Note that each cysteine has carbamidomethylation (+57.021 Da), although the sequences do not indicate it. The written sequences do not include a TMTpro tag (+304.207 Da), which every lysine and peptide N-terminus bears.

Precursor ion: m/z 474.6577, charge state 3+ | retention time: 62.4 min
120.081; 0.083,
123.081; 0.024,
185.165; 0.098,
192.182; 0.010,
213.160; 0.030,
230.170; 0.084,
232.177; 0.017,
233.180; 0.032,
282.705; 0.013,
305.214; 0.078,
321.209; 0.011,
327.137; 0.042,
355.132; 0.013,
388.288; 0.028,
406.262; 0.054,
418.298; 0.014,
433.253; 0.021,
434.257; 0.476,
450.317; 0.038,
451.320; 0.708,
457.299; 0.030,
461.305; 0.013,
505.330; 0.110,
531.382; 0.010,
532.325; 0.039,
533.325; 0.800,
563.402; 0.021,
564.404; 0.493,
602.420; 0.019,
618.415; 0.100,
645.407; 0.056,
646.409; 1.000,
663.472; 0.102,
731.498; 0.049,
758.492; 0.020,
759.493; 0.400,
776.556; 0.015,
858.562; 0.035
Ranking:
- EVLLVLK - 99%
PTMs: only the fixed ones; Chemical formula: C55[13C]14H122N10[15N]4O16; Explained intensity: 88%; Backbone bonds with an ion: 6 of 6; Species: Homo sapiens; Precursor neutral mass: 1420.951 Da
Ion assignments: int VL-28 (185.165), int VL (213.160), y2^2 (282.705), intact tag (305.214), a1 (406.262), b1 (434.257), y1 (451.320), a2 (505.330), b2 (533.325), y2 (564.404), a3 (618.415), b3 (646.409), y3 (663.472), a4 (731.498), b4 (759.493), y4 (776.556), b5 (858.562)

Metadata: The sample material stems from Homo sapiens. The sample: strain: PC3; fraction: 17. Protein cleavage by trypsin. Instrument: Q Exactive, HCD.